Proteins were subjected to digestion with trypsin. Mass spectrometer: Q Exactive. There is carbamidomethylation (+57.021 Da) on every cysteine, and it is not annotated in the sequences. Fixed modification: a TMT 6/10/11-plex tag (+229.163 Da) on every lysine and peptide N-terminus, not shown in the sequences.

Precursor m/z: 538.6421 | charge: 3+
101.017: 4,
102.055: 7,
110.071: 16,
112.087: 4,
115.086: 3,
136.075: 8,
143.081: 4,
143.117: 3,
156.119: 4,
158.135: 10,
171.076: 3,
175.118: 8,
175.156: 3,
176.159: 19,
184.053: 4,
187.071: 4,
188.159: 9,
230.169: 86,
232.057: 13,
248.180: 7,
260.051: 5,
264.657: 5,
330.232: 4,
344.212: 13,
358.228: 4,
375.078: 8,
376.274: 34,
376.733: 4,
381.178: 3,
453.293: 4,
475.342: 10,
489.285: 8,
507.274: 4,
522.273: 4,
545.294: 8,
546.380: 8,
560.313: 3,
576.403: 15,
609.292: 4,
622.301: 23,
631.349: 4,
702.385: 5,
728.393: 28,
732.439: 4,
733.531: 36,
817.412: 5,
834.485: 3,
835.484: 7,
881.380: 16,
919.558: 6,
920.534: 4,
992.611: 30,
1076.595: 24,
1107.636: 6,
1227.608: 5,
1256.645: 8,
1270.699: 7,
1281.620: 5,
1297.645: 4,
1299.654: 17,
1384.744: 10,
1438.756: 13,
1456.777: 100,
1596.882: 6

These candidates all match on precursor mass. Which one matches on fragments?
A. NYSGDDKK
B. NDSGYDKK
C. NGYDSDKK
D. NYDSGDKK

Answer: D

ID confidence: very high, 99%
Explained peaks:
230.169: whole tag
733.531: y2+
376.274: y1+
992.611: y5+
622.301: b3+
881.380: b6+
344.212: b1+
136.075: immonium Y
1270.699: y7+
1107.636: y6+
453.293: y4++
507.274: b2+